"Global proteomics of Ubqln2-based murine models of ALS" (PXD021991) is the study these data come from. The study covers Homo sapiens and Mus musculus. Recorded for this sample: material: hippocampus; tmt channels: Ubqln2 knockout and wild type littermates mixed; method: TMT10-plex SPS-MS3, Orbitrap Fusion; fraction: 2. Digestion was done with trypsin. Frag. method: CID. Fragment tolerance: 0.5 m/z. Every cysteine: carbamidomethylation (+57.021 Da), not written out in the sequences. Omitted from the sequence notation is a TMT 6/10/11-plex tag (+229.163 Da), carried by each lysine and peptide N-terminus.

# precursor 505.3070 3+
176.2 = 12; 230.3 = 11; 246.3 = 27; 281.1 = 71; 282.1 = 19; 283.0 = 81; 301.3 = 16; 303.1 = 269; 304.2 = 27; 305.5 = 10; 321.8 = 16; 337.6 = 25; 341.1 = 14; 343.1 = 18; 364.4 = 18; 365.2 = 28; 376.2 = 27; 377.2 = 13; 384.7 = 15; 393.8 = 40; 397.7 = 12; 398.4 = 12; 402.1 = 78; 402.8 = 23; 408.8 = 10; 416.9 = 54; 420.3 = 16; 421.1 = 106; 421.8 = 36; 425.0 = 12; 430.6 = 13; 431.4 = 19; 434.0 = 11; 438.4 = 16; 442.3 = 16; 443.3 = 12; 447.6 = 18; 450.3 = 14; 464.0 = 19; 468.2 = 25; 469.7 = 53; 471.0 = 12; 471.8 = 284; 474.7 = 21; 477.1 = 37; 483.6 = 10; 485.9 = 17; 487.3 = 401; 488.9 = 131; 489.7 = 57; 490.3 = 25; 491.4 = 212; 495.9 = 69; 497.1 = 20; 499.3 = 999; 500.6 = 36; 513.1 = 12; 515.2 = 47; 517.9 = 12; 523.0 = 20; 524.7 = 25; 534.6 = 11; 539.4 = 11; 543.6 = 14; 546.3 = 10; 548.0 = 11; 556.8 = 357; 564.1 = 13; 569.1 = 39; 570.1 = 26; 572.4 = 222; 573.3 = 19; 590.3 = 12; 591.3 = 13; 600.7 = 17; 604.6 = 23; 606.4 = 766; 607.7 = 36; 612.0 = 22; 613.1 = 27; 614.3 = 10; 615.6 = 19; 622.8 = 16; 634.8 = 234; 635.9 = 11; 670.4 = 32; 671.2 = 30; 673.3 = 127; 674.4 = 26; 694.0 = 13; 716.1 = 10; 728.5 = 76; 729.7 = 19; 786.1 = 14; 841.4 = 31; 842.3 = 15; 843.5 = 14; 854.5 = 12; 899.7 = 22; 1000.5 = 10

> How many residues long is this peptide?
Residues: 12.

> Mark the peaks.
303.1 [y(3) +GAR], 402.1 [y(4) +V], 515.2 [y(5) +L], 572.4 [y(6) +G], 673.3 [y(7) +T], 393.8 [y(8)^2 +L], 899.7 [y(9) +L], 728.5 [b(4)], 841.4 [b(5) +L], 421.1 [b(5)^2], 471.8 [b(6)^2 +T], 556.8 [b(8)^2 +GL], 606.4 [b(9)^2 +V], 634.8 [b(10)^2 +G], 670.4 [b(11)^2 +A], 491.4 [b(7)-H2O^2], 499.3 [parent-H2O^3], 573.3 [y(6) 13C], 674.4 [y(7) 13C], 729.7 [b(4) 13C], 842.3 [b(5) 13C]

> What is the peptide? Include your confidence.
QWALLTGLVGAR
Posterior probability: 99%

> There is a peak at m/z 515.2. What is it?
m/z 515.2 is due to y(5), that is, the last 5 residues (LVGAR), charge 1+.

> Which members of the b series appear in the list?
b4, b5, b6, b8, b9, b10 and b11.